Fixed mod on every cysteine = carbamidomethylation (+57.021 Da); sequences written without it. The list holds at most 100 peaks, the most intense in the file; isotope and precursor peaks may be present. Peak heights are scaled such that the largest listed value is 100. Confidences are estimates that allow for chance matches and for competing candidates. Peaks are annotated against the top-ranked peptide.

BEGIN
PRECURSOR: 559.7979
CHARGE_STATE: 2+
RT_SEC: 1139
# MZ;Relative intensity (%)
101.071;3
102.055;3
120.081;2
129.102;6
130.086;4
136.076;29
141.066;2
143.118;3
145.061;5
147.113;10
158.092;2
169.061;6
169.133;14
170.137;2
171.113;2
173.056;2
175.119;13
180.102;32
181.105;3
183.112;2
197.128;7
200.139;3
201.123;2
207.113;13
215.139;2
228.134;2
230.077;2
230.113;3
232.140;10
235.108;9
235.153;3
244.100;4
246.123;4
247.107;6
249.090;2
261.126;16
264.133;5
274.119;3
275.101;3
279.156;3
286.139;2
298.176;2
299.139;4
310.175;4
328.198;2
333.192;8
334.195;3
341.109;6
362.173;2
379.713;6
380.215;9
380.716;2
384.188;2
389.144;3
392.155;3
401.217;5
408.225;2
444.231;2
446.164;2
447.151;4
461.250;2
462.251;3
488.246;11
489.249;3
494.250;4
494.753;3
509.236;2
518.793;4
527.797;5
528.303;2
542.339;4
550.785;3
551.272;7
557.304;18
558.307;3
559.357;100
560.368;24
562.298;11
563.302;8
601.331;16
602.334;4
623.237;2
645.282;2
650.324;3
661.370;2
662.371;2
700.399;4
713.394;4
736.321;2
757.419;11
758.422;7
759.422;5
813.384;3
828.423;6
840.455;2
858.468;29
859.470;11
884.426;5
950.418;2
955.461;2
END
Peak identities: y1 +R (175.119), y3 +PE (401.217), y4 +S (488.246), y5 +I (601.331), y6 +V (700.399), y7 +G (757.419), y8 +T (858.468), b2 +LM[+15.9949] (261.126), b3 +T (362.173), y1-NH3 (158.092), y3-NH3 (384.188), y8-H2O (840.455), y9-H2O++ (494.250), b2-CH4SO (197.128), b3-CH4SO (298.176), precursor-CH4SO++ (527.797), imm E (102.055), y4 isotope (489.249), y9-H2O++ isotope (494.753), precursor-CH4SO++ isotope (528.303), y5 isotope (602.334), y7 isotope (758.422), y7 2nd isotope (759.422), y8 isotope (859.470)
Interpretation: LM[+15.9949]TGVISPER
ID confidence: firm
Competing matches: none
Molecular formula: C47H83N13O16S
Mass error: +1.0 ppm
Share of listed intensity explained: 26%
Bond coverage: 7 of 9
Source protein: Maternal embryonic leucine zipper kinase (MELK, Q14680)
Position in protein: 492-501
Precursor neutral mass: 1117.581 Da

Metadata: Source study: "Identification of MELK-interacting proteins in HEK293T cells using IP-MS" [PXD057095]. organism=Homo sapiens. Sample conditions: strain: HEK293T; material: cell lysate; extract: anti-FLAG immunoprecipitate, 3×FLAG peptide eluate; time: 48 h after transfection. The proteins had been digested by trypsin. Note that the data were acquired on Q Exactive HF with HCD fragmentation.